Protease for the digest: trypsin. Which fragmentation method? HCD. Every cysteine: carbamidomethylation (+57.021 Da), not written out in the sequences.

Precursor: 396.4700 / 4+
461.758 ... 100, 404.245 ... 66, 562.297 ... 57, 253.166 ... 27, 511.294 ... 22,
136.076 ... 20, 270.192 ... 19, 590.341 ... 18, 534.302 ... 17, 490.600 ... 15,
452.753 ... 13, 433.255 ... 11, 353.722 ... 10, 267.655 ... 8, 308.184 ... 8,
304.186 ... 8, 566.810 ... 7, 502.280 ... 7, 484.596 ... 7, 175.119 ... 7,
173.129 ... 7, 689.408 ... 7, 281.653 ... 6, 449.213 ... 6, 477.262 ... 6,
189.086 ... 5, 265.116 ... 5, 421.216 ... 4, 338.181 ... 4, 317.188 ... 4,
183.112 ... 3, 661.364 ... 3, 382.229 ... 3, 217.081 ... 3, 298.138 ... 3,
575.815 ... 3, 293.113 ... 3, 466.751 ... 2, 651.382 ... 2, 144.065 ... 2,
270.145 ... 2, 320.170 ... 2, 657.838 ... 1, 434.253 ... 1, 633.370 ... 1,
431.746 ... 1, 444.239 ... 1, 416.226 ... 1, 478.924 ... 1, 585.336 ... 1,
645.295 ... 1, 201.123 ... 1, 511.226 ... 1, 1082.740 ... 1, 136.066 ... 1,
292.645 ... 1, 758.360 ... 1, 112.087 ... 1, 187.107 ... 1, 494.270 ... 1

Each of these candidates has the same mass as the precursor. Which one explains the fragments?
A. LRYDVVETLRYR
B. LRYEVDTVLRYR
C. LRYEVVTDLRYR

B: LRYEVDTVLRYR. Matching b and y ions: 7 for A, 14 for B and 12 for C.

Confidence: fairly confident, 90%
Interpreted peaks:
* 175.119 = y1
* 338.181 = y2
* 304.186 = y4²⁺
* 353.722 = y5²⁺
* 404.245 = y6²⁺
* 461.758 = y7²⁺
* 511.294 = y8²⁺
* 575.815 = y9²⁺
* 490.600 = y11³⁺
* 270.192 = b2
* 433.255 = b3
* 562.297 = b4
* 281.653 = b4²⁺
* 661.364 = b5
* 320.170 = y2-H2O
* 477.262 = y3-NH3
* 590.341 = y4-NH3
* 689.408 = y5-NH3
* 452.753 = y7-H2O²⁺
* 566.810 = y9-H2O²⁺
* 253.166 = b2-NH3
* 416.226 = b3-NH3
* 534.302 = a4
* 633.370 = a5
* 173.129 = TV-CO internal
* 183.112 = TV-H2O internal
* 189.086 = DT-CO internal
* 201.123 = TV internal
* 217.081 = DT internal
* 265.116 = YE-CO internal
* 293.113 = YE internal
* 449.213 = RYE internal
* 112.087 = immonium R-NH3
* 136.076 = immonium Y